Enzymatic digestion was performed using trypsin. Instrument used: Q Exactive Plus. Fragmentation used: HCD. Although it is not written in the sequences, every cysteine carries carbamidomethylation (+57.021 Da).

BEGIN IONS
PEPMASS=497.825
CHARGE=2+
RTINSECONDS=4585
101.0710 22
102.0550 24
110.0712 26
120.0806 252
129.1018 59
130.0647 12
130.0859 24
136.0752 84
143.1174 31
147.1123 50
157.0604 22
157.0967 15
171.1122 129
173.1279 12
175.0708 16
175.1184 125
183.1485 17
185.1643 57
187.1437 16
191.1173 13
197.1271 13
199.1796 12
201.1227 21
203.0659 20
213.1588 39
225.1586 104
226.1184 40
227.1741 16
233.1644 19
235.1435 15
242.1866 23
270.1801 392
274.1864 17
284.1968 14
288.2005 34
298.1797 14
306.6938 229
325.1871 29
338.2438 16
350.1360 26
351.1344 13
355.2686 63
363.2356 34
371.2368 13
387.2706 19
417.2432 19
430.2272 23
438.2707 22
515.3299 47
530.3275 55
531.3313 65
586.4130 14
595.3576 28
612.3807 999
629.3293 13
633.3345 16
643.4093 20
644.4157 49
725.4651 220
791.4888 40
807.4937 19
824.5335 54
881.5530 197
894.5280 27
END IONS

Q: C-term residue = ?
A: Residue: arginine (R).

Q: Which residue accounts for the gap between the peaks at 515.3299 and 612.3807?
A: Difference 97.0508, in line with proline (P) (residue mass 97.0528).

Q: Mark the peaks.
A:
y1	175.1184
y2	288.2005
y3	387.2706
y4	515.3299
y5	612.3807
y5^2	306.6938
y6	725.4651
y6^2	363.2356
y7	824.5335
y8	881.5530
b2	171.1122
b3	270.1801
y5-NH3	595.3576
y5-NH3^2	298.1797
a2	143.1174
a3	242.1866
internal GV-CO	129.1018
internal GV	157.0967
internal VL-CO	185.1643
internal VL	213.1588
internal PQ	226.1184
internal PQV	325.1871
internal VLPQ	438.2707
imm Q	101.0710

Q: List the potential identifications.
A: LGVLPQVIR (99%)

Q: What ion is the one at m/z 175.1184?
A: The annotation at m/z 175.1184 is y1, which stands for the last residue (R), charge 1+.